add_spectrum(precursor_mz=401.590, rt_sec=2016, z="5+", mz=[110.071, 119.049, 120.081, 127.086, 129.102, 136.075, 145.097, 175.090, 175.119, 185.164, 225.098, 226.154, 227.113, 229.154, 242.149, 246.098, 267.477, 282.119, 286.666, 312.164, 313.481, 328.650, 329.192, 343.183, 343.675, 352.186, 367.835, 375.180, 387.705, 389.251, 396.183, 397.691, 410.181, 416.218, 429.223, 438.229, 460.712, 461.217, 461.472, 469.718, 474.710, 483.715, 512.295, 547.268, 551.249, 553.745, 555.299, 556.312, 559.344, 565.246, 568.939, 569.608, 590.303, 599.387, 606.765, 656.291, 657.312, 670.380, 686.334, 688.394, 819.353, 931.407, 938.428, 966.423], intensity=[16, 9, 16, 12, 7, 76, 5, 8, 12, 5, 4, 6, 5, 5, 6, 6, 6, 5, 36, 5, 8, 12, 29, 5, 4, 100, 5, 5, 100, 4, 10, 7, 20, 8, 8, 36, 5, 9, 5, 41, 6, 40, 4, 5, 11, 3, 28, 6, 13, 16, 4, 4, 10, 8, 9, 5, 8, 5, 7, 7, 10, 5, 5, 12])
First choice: GSHSMRYFYTAMSRPGR 0.99
Mods: none
Formula: C86H130N28O24S2
Cleavages seen: 10 of 16
Measured neutral mass: 2002.914 Da
Order taken from the database: G1-H3, S4-R6, S13-R14, P15-G16
Ion assignments: 387.705 [y7^2], 352.186 [y6^2], 136.075 [Y immonium], 483.715 [b8^2], 438.229 [y8^2], 286.666 [y5^2], 329.192 [y3], 555.299 [y5-NH3], 410.181 [b7^2], 120.081 [F immonium], 110.071 [H immonium], 565.246 [b9^2], 966.423 [b8], 328.650 [b6^2], 175.119 [y1], 819.353 [b7], 606.765 [b10-H2O^2], 429.223 [y8-H2O^2], 686.334 [y6-NH3], 474.710 [b8-H2O^2], 312.164 [y3-NH3], 938.428 [a8], 343.183 [y6-H2O^2], 656.291 [b6], 282.119 [b3], 375.180 [SMR internal], 343.675 [y6-NH3^2], 225.098 [SH internal]

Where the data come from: Sample organism: Homo sapiens. These are HCD spectra.